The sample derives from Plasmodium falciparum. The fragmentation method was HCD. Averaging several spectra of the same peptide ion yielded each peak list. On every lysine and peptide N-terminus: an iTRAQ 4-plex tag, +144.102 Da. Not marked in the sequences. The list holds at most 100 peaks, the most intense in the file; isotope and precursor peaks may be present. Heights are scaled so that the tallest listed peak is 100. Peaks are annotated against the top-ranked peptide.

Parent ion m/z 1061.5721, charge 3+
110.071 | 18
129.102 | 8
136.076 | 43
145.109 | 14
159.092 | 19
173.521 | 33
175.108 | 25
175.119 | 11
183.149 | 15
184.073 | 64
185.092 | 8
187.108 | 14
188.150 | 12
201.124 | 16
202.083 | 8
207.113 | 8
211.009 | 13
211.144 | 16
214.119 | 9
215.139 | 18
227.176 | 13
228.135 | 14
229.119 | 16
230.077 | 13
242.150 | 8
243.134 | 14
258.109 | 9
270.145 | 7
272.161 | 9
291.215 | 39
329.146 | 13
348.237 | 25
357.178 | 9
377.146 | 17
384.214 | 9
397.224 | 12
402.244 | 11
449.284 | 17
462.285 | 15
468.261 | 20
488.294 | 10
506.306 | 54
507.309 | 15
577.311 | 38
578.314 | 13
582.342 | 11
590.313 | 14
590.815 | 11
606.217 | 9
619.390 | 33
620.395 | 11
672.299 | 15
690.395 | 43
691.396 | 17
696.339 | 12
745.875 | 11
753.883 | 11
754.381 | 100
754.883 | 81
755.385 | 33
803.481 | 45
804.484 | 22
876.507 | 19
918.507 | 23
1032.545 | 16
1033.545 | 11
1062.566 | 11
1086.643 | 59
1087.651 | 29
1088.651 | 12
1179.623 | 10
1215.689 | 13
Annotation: y9 at 1086.643 | y4 at 506.306 | b6 at 803.481 | b5 at 690.395 | immonium Y at 136.076 | y1 at 291.215 | b4 at 577.311 | y5 at 619.390 | y9 isotope at 1087.651 | y2 at 348.237 | b7 at 918.507 | b6 isotope at 804.484 | internal PLWA at 468.261 | immonium W at 159.092 | y7 at 876.507 | y3 at 449.284 | internal DNF at 377.146 | b5 isotope at 691.396 | internal DL at 229.119 | internal PL at 211.144 | b8 at 1032.545 | internal DL-CO at 201.124 | internal PL-CO at 183.149 | y4 isotope at 507.309 | b3 at 462.285 | whole tag at 145.109 | b4 isotope at 578.314 | y10 at 1215.689 | internal DNV at 329.146 | internal LI at 227.176 | internal DN at 230.077 | internal PLW at 397.224 | a1 at 188.150 | y9 2nd isotope at 1088.651 | y5 isotope at 620.395 | b8 isotope at 1033.545 | b9 at 1179.623 | y4-H2O at 488.294 | internal NV at 214.119 | internal IGT at 272.161 | internal AIG at 242.150 | internal DN-CO at 202.083
ID: AFVDLIDNFDNVILAYEPLWAIGTGK
Conf.: high
PTMs: only the fixed ones
Explained intensity: 58%
Backbone bonds with an ion: 15 of 25
Source protein: Triosephosphate isomerase (TPI, Q7KQM0)
Location: 149-174
Taxon: Plasmodium falciparum
Residues whose order the peaks leave open: A1-V3, D10-Y16, P18-L19, W20-A21